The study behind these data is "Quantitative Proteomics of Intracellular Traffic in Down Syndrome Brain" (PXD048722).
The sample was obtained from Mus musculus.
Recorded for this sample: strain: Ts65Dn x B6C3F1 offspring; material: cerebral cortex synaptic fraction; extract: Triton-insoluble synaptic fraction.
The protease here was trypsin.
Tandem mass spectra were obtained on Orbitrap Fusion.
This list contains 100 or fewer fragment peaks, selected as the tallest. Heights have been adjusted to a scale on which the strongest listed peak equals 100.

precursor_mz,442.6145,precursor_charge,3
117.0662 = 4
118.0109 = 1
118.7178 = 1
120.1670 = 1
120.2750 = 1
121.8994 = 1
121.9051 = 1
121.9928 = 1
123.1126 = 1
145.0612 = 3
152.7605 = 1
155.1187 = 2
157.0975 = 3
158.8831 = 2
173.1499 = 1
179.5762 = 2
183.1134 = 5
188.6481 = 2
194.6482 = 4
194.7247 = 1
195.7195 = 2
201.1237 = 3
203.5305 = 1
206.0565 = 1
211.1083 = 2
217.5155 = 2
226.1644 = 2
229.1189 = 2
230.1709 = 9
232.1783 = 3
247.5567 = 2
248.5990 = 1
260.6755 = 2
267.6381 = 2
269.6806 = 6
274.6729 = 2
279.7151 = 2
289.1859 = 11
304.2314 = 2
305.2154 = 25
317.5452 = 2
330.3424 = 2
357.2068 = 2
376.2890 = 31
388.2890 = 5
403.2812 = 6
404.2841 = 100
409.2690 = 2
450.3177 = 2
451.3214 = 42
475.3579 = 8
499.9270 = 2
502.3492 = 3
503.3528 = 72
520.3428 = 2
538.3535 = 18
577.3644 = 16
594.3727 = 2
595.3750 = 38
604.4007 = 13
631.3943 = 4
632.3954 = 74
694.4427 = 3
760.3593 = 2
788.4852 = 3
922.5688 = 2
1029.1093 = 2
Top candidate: [+304.2071]-VVEVGSK[+304.2071] - high, 99%
Modifications: a TMTpro tag on the N-terminus and a TMTpro tag on K7
Theoretical neutral mass: 1324.8211 Da
Precursor mass error: +0.4 ppm
Bond coverage: 6 of 6
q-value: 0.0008
From protein: Pyruvate kinase PKM (Pkm, P52480)
Protein's organism: Mus musculus
Observed mass: 1324.822 Da
Ion assignments:
  117.0662 internal GS-CO
  145.0612 internal GS
  157.0975 internal VG
  201.1237 internal VE-CO
  211.1083 internal VE-H2O
  226.1644 y1++
  229.1189 internal VE
  260.6755 y2-H2O++
  269.6806 y2++
  289.1859 y3-H2O++
  305.2154 intact tag
  376.2890 a1
  404.2841 b1
  451.3214 y1
  475.3579 a2
  503.3528 b2
  520.3428 y2-H2O
  538.3535 y2
  577.3644 y3-H2O
  595.3750 y3
  604.4007 a3
  632.3954 b3
  694.4427 y4
  788.4852 b5